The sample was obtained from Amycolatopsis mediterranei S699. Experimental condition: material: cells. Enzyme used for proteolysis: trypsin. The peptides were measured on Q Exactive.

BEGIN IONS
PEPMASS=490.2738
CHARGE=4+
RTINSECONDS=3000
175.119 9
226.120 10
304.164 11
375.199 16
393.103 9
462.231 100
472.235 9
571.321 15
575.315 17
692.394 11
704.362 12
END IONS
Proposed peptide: DKLDGFVRPLIEISAER (prob. 99%)
PTMs: none
Elemental formula: C87H144N24O27
Precursor mass error: +1.4 ppm
Share of listed intensity explained: 96%
Protein match: Fructose-bisphosphate aldolase (RAM_46720, A0A9R0P7S0)
Observed mass: 1957.066 Da
Assignments: y1+ (175.119) | y2+ (304.164) | y3+ (375.199) | y4+ (462.231) | y5+ (575.315) | y6+ (704.362) | b4+ (472.235) | b10++ (571.321) | b12++ (692.394) | b2-H2O+ (226.120)